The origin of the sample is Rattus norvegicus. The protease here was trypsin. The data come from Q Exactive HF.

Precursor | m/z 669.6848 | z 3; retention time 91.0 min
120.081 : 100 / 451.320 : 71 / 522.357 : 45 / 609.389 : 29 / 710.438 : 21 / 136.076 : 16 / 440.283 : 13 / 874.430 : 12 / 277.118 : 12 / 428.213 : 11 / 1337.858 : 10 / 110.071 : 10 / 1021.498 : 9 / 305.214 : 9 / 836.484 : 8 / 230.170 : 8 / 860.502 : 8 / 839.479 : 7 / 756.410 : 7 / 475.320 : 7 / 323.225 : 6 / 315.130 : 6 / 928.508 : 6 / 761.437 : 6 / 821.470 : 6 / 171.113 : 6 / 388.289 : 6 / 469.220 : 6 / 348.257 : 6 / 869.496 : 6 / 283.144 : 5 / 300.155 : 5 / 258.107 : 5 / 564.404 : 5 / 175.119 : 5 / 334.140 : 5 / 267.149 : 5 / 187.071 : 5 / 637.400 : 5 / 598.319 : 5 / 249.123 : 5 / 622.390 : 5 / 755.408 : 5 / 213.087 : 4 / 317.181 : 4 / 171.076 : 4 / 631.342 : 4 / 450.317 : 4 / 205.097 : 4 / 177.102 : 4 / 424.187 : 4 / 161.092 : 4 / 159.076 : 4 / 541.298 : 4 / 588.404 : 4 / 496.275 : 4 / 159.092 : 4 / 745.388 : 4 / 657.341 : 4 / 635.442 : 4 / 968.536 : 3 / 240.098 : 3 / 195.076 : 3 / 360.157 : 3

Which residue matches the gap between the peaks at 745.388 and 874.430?
Gap 129.042: glutamate (E), residue mass 129.043.

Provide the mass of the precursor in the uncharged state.
From (m/z − 1.00728) × 3 we get 2006.033 Da.

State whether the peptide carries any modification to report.
Yes, the peptide is modified: a TMTpro tag on K15.

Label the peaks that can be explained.
  451.32 y1 +K[+304.2071]
  522.36 y2 +A
  609.39 y3 +S
  710.44 y4 +T
  839.48 y5 +E
  171.11 b2 +LG
  300.16 b3 +E
  428.21 b4 +Q
  541.30 b5 +L
  598.32 b6 +G
  745.39 b7 +F
  874.43 b8 +E
  1021.50 b9 +F
  821.47 y5-18
  968.54 y6-18
  159.08 internal-SA
  177.10 internal-GF-28
  187.07 internal-GE
  205.10 internal-GF
  240.10 internal-EQ-18
  249.12 internal-FE-28
  258.11 internal-EQ
  277.12 internal-FE
  315.13 internal-GEQ
  334.14 internal-GFE
  424.19 internal-FEF
  120.08 imm(F)
  305.21 intact tag

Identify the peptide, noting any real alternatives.
LGEQLGFEFFETSAK[+304.2071] [99%]

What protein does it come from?
Ras-related protein Rab-3C (Rab3c, P62824), residues 161 to 175.

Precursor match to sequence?
Theoretical m/z 669.6847; mass error +0.2 ppm.